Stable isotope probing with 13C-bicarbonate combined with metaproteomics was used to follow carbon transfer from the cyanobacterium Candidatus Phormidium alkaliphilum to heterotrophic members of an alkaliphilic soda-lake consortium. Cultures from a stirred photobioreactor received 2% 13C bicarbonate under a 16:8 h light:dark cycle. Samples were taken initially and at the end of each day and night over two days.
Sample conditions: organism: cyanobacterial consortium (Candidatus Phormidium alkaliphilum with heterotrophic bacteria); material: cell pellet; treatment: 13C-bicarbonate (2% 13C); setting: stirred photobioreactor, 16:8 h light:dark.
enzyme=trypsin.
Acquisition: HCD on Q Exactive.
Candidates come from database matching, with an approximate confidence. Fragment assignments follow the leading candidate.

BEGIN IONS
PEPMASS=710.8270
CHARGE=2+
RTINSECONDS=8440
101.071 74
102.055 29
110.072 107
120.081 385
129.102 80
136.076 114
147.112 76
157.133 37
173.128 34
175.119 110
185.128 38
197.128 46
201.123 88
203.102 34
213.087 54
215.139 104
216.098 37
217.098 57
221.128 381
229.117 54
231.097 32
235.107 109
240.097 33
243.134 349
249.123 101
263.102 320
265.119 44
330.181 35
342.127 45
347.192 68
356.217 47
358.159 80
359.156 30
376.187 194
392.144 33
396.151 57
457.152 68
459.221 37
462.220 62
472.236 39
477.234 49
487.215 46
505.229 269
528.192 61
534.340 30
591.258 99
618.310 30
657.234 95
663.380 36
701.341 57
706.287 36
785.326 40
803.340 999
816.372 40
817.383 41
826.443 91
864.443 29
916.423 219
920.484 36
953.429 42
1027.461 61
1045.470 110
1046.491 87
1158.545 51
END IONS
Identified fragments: 147.112 -> y1, 347.192 -> y3, 462.220 -> y4, 591.258 -> y5, 706.287 -> y6, 803.340 -> y7, 916.423 -> y8, 1045.470 -> y9, 1158.545 -> y10, 263.102 -> b2, 376.187 -> b3, 505.229 -> b4, 618.310 -> b5, 129.102 -> y1-H2O, 785.326 -> y7-H2O, 1027.461 -> y9-H2O, 487.215 -> b4-H2O, 235.107 -> a2, 477.234 -> a4, 201.123 -> int(DI-CO), 213.087 -> int(PD), 215.139 -> int(IE-CO), 229.117 -> int(DI), 243.134 -> int(IE), 342.127 -> int(PDE), 356.217 -> int(IEI), 358.159 -> int(DIE), 528.192 -> int(PDEDA), 657.234 -> int(PDEDAE), 102.055 -> immonium E, 120.081 -> immonium F
Plausible peptides:
1) FDIEIPDEDAEK	0.99
PTMs: none
Molecular formula: C62H93N13O25
Precursor error: -0.8 ppm
Intensity explained: 68%
Bond coverage: 9 of 11
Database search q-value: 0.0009
Observed mass: 1419.639 Da
Cleavage: one end was not made by the enzyme
Order taken from the database: F1-D2, A10-E11